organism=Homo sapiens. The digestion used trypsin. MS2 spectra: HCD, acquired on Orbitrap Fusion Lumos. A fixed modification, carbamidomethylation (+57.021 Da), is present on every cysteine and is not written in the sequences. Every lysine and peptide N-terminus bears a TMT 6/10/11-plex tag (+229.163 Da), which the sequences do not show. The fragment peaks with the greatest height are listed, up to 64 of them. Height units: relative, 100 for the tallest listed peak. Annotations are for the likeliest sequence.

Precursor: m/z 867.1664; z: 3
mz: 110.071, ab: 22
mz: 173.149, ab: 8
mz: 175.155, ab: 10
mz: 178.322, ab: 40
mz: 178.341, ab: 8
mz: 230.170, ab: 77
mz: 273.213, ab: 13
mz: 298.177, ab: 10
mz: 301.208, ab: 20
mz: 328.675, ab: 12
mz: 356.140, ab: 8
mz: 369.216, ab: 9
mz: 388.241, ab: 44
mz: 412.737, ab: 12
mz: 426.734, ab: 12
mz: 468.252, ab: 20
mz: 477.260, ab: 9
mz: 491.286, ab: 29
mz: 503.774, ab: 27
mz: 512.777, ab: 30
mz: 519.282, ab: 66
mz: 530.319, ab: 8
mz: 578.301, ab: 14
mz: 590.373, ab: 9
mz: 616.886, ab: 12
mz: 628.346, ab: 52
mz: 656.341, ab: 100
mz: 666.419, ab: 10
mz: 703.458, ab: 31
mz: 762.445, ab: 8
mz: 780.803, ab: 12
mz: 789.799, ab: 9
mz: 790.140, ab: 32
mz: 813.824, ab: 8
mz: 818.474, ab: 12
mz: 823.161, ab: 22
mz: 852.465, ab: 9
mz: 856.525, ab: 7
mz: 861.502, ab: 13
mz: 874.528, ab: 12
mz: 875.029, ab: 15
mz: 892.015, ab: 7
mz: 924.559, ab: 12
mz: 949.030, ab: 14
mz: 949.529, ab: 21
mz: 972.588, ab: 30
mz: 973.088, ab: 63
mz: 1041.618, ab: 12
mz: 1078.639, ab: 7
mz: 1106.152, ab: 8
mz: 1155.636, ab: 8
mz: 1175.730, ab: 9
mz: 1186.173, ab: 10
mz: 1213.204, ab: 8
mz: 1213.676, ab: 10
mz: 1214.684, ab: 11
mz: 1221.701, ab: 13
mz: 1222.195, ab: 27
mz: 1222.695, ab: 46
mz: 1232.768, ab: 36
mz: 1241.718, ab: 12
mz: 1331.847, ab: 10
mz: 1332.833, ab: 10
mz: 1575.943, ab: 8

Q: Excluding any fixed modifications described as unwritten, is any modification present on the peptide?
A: No reportable modification.

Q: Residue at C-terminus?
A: Aspartate, i.e. D.

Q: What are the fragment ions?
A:
  656.34 b4
  230.17 intact tag
  519.28 b3
  973.09 y14++ M+1
  628.35 a4
  388.24 b2
  1232.77 y7
  703.46 y4
  512.78 b8++
  972.59 y14++
  491.29 a3
  503.77 b8-H2O++
  110.07 imm(H)
  949.53 b14++ M+1
  468.25 b7-H2O++
  301.21 b1
  875.03 y12++ M+1
  949.03 b14++
  578.30 b9++
  861.50 precursor-NH3+++
  273.21 a1
  328.68 b4++
  616.89 y7++
  874.53 y12++
  426.73 b6++
  1331.85 y8
  666.42 y8++
  298.18 int. PVT
  369.22 int. PVTA
  590.37 y3
  477.26 b7++
  852.47 b6
  356.14 int. SMH
  530.32 int. GKD

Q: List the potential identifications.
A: ASMHPVTAMLVGKDLKVD 0.99

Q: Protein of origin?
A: Leukotriene A-4 hydrolase (LTA4H, P09960), residues 594 to 611.

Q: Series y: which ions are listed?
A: y3, y4, y7, y8, y12 and y14.

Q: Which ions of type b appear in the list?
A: b1, b2, b3, b4, b6, b7, b8, b9 and b14.

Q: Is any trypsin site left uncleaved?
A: 2 in total, after K13 and K16.